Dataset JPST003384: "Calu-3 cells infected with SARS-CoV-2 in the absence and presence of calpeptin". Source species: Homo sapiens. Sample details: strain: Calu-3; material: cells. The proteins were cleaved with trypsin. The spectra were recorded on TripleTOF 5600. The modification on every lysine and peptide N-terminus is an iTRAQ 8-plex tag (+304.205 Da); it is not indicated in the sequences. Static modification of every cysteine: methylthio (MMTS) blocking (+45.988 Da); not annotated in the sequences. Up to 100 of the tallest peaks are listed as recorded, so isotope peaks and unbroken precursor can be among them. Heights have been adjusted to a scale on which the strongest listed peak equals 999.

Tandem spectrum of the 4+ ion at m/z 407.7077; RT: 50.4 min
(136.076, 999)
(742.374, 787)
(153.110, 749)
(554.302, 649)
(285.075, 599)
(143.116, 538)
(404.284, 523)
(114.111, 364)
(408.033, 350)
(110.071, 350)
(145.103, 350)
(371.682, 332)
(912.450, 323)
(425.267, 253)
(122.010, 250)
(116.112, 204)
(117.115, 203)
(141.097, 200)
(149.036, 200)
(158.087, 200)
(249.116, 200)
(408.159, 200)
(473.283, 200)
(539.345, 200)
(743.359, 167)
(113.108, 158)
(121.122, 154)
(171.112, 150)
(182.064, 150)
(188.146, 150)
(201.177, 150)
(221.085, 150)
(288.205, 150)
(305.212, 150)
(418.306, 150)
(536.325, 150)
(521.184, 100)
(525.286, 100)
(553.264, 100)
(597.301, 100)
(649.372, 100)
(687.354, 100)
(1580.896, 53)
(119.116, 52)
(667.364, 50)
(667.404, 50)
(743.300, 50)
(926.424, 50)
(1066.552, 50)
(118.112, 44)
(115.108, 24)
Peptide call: VCYGLGMEHLR
Probability correct: 0.99
Modified residues: only the fixed ones
Elemental formula: C63[13C]7H114N19[15N]O18S3
Monoisotopic mass: 1626.7987 Da
Precursor error: +1.8 ppm
Intensity explained: 44%
Bond coverage: 5 of 10
Taxon: Homo sapiens
Precursor neutral mass: 1626.802 Da
Fragment matches: 110.071 imm. H, 113.108 tag reporter, 114.111 tag reporter, 115.108 tag reporter, 116.112 tag reporter, 117.115 tag reporter, 118.112 tag reporter, 119.116 tag reporter, 121.122 tag reporter, 136.076 imm. Y, 288.205 y(2), 371.682 y(6)^2, 404.284 b(1), 425.267 y(3), 525.286 a(2), 554.302 y(4), 742.374 y(6)